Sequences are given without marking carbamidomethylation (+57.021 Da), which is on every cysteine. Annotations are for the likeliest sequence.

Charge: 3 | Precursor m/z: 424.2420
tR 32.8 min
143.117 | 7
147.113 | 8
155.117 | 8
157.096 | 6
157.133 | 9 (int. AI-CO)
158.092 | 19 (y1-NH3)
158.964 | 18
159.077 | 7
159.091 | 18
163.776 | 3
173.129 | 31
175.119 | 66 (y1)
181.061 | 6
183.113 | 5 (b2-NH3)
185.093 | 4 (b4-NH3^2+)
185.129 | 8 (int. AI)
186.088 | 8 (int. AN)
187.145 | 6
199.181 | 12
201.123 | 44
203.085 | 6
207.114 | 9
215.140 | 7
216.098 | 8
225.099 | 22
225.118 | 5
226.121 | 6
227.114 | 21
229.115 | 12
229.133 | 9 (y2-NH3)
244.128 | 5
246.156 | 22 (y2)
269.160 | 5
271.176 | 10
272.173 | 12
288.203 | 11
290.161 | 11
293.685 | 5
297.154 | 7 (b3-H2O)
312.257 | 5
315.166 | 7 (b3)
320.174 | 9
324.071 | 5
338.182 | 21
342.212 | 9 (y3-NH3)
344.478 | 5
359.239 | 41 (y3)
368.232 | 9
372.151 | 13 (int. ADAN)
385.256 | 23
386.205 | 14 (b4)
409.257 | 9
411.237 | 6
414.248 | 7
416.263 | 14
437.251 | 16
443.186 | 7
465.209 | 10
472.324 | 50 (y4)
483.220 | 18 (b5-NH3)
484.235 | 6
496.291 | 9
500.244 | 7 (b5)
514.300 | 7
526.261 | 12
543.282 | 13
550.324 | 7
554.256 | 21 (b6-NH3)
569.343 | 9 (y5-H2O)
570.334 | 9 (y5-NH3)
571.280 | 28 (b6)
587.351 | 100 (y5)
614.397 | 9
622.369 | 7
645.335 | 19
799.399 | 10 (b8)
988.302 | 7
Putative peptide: KADANAIDLIAR
Estimated confidence: confident
Calculated mass: 1269.7041 Da
Mass error: +0.1 ppm
Explained intensity: 46%
Bond coverage: 9 of 11
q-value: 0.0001

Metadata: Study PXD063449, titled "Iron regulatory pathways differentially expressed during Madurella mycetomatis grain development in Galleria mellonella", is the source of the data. Origin (species): Madurella mycetomatis. The proteins had been digested by trypsin. Instrument: Q Exactive; fragmentation: HCD.